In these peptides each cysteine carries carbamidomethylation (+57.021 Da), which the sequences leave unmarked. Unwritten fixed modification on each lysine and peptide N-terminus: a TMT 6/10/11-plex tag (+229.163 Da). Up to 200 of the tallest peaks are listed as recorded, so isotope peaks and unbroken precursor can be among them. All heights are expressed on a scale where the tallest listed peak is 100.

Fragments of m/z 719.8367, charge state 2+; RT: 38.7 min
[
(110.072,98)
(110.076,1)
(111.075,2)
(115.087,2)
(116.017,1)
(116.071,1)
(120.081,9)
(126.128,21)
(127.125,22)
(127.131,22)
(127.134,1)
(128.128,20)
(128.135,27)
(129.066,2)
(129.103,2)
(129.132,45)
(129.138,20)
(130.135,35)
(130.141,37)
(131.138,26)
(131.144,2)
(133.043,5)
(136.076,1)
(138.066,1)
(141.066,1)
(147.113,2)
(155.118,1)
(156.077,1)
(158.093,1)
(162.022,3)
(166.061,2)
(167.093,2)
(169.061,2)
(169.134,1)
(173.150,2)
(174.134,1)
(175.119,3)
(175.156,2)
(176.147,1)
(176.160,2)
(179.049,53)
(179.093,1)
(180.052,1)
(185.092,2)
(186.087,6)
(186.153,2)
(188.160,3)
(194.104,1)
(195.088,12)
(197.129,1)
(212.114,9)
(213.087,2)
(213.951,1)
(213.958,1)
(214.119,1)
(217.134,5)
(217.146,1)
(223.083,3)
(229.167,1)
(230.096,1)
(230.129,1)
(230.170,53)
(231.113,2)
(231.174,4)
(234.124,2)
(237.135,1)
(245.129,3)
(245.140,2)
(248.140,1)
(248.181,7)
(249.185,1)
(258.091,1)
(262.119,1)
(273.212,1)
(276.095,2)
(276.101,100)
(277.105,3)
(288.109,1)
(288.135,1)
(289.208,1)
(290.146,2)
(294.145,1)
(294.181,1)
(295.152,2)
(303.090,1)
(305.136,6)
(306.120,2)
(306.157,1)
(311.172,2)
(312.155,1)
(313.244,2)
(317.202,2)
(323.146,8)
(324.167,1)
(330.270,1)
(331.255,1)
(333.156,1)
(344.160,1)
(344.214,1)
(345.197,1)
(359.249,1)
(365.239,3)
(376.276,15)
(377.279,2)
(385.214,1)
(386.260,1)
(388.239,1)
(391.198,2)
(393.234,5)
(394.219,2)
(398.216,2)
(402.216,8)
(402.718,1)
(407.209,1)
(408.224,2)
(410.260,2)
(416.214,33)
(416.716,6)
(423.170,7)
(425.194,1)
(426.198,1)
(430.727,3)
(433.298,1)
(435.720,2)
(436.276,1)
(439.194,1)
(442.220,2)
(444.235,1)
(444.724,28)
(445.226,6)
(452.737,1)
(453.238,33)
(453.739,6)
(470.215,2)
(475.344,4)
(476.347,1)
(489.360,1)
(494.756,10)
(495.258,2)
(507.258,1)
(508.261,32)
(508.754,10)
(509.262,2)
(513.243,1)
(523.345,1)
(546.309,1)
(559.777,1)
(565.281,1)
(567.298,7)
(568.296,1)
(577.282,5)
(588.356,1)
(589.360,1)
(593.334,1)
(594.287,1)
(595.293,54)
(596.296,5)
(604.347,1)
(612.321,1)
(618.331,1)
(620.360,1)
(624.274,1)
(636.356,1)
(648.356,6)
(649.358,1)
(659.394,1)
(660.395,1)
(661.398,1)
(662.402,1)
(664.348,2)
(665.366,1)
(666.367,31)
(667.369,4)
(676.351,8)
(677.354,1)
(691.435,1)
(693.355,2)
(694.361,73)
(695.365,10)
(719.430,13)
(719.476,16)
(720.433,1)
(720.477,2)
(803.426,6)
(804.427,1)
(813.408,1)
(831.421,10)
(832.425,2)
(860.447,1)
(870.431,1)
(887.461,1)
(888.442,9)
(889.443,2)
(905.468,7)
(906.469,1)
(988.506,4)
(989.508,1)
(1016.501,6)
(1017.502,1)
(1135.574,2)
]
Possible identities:
- YDSVHGQFPC	very high
Monoisotopic mass: 1437.6550 Da
Precursor mass error: +2.7 ppm
Share of listed intensity explained: 78%
Cleavages seen: 9 of 9
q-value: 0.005
Neutral mass: 1437.659 Da
Cleavage: one end was not made by the enzyme
Residues whose order the peaks leave open: none
What each peak is: imm(H) at 110.072, imm(H) 13C at 111.075, imm(F) at 120.081, tag reporter at 126.128, tag reporter at 127.125, tag reporter at 127.131, tag reporter at 127.134, tag reporter at 128.128, tag reporter at 128.135, tag reporter at 129.132, tag reporter at 129.138, tag reporter at 130.135, tag reporter at 130.141, tag reporter at 131.138, tag reporter at 131.144, imm(C(cam)) at 133.043, imm(Y) at 136.076, internal GQ-CO at 158.093, internal HG-CO at 167.093, y1+ at 179.049, y1+ 13C at 180.052, internal GQ at 186.087, internal HG at 195.088, internal FP-CO at 217.134, cleaved tag at 230.170, cleaved tag 13C at 231.174, internal VH at 237.135, internal FP at 245.129, y2-H2O+ at 258.091, y2+ at 276.101, y2+ 13C at 277.105, internal SVH-H2O at 306.157, internal HGQ at 323.146, internal SVH at 324.167, internal GQF at 333.156, a1+ at 365.239, b1+ at 393.234, b5-H2O++ at 407.209, b5++ at 416.214, b5++ 13C at 416.716, y3+ at 423.170, b6-H2O++ at 435.720, internal DSVH at 439.194, b6++ at 444.724, b6++ 13C at 445.226, internal HGQF at 470.215, b2+ at 508.261, b7++ at 508.754, b2+ 13C at 509.262, a3+ at 567.298, b3-H2O+ at 577.282, b3+ at 595.293, b3+ 13C at 596.296, a4+ at 666.367, a4+ 13C at 667.369, b4-H2O+ at 676.351, b4-H2O+ 13C at 677.354, b4+ at 694.361, b4+ 13C at 695.365, a5+ at 803.426, a5+ 13C at 804.427, b5-H2O+ at 813.408, b5+ at 831.421, b5+ 13C at 832.425, a6+ at 860.447, b6-H2O+ at 870.431, b6+ at 888.442, b6+ 13C at 889.443, a7+ at 988.506, a7+ 13C at 989.508, b7+ at 1016.501, b7+ 13C at 1017.502

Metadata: The sample is from Plasmodium falciparum. The protease used was trypsin. For these measurements the instrument was Q Exactive and fragmentation was done by HCD.